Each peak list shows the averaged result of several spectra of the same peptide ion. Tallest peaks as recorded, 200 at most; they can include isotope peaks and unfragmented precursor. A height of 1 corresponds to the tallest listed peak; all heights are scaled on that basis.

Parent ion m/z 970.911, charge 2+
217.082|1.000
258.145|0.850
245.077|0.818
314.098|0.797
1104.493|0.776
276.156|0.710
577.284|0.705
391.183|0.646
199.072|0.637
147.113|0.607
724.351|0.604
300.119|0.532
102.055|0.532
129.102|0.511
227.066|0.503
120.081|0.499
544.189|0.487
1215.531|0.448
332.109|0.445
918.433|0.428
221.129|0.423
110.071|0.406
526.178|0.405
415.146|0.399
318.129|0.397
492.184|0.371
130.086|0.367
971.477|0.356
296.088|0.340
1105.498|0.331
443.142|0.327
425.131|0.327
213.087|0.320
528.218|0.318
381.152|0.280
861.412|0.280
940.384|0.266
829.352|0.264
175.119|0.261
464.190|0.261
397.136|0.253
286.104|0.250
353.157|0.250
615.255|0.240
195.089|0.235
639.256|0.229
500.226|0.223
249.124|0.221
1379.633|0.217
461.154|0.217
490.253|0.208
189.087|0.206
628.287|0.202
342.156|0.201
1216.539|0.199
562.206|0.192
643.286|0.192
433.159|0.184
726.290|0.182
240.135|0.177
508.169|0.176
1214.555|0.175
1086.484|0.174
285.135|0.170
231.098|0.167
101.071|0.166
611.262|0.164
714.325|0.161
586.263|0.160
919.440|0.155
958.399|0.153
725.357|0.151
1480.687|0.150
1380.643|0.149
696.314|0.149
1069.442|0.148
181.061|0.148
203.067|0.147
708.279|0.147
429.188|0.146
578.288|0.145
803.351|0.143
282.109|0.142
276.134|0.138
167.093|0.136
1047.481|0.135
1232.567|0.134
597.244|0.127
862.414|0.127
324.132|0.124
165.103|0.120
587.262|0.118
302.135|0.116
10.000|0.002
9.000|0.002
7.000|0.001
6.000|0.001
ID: EDSETFQGEGHFSVDEK
P(correct): 99%
Modifications: none
Formula: C82H117N21O34
Calculated mass: 1939.8072 Da
Explained intensity: 70%
Bonds covered: 15 of 16
Source protein: Protein translocase subunit SecA (secA, P10408)
Protein positions: 252-268
Order not fixed by the main ion series: E1-D2
Peak identities: 147.113 is y1, 276.156 is y2, 391.183 is y3, 490.253 is y4, 577.284 is y5, 724.351 is y6, 861.412 is y7, 918.433 is y8, 1047.481 is y9, 1104.493 is y10, 1232.567 is y11, 1379.633 is y12, 1480.687 is y13, 245.077 is b2, 332.109 is b3, 461.154 is b4, 562.206 is b5, 726.290 is b13^2+, 129.102 is y1-H2O, 130.086 is y1-NH3, 258.145 is y2-H2O, 1086.484 is y10-H2O, 1214.555 is y11-H2O, 1215.531 is y11-NH3, 227.066 is b2-H2O, 314.098 is b3-H2O, 443.142 is b4-H2O, 544.189 is b5-H2O, 102.055 is a1, 217.082 is a2, 433.159 is a4, 167.093 is internal GH-CO, 195.089 is internal GH, 203.067 is internal DS, 213.087 is internal ET-H2O, 221.129 is internal TF-CO, 231.098 is internal ET, 249.124 is internal TF, 276.134 is internal FQ, 285.135 is internal HF, 300.119 is internal SET-H2O, 302.135 is internal SVD, 318.129 is internal SET, 324.132 is internal EGH, 342.156 is internal GHF, 381.152 is internal GEGH, 429.188 is internal GHFS, 101.071 is Imm-Q, 110.071 is Imm-H, 120.081 is Imm-F, 578.288 is y5 M+1, 725.357 is y6 M+1, 862.414 is y7 M+1, 919.440 is y8 M+1, 1105.498 is y10 M+1, 1216.539 is y11-NH3 M+1, 1380.643 is y12 M+1

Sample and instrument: Origin (species): Escherichia coli. Spectra were acquired by HCD fragmentation.